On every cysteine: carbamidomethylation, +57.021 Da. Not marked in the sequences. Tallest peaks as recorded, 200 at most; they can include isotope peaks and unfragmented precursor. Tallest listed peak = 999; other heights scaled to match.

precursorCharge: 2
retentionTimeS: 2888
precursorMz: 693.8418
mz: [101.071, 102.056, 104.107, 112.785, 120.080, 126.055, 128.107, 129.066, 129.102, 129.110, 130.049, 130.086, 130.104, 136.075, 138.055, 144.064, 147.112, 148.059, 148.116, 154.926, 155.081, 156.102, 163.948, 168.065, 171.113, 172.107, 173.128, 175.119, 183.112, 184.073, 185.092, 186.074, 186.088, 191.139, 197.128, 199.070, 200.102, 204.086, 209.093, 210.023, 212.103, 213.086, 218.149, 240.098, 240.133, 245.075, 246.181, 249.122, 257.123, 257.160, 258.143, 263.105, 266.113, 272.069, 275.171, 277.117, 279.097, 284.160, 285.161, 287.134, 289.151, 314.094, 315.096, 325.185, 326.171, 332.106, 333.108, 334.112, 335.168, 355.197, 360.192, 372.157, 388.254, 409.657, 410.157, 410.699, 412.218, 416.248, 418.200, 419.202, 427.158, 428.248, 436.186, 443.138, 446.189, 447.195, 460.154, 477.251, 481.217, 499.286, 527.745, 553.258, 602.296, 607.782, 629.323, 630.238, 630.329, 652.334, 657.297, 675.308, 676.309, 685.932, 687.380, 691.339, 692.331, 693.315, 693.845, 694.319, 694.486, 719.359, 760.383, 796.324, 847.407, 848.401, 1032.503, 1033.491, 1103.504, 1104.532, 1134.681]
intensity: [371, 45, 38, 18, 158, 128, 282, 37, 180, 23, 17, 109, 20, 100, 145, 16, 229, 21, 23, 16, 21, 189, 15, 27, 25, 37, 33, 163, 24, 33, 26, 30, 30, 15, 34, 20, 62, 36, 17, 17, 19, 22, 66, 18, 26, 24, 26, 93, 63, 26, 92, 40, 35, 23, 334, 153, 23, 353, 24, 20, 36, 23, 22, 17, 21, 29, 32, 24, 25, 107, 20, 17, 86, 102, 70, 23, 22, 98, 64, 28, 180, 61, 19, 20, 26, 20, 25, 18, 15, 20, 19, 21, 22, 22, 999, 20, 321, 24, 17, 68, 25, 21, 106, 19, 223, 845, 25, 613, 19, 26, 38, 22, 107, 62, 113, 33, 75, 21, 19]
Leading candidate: [Acetyl]-IQAGQCGNQIGAK
Confidence: possible, 50%
Next best: [Acetyl]-LQAGQCGNQIGAK (possible, 50%)
Precursor neutral mass: 1385.669 Da
Fragment ions, taking the likeliest candidate: 101.071 -> imm(Q); 284.160 -> b2; 275.171 -> y3; 128.107 -> a1; 147.112 -> y1; 156.102 -> b1; 129.102 -> y1-H2O; 130.086 -> y1-NH3; 355.197 -> b3; 847.407 -> y8; 687.380 -> y7; 258.143 -> y3-NH3; 388.254 -> y4; 218.149 -> y2; 257.123 -> internal-QAG; 257.160 -> y3-H2O; 693.845 -> precursor(2+); 285.161 -> b2 isotope; 129.110 -> a1 isotope; 148.116 -> y1 isotope; 412.218 -> b4; 607.782 -> y12-NH3(2+); 499.286 -> y5-NH3

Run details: The sample originates from Homo sapiens. MS2 fragmentation method: HCD.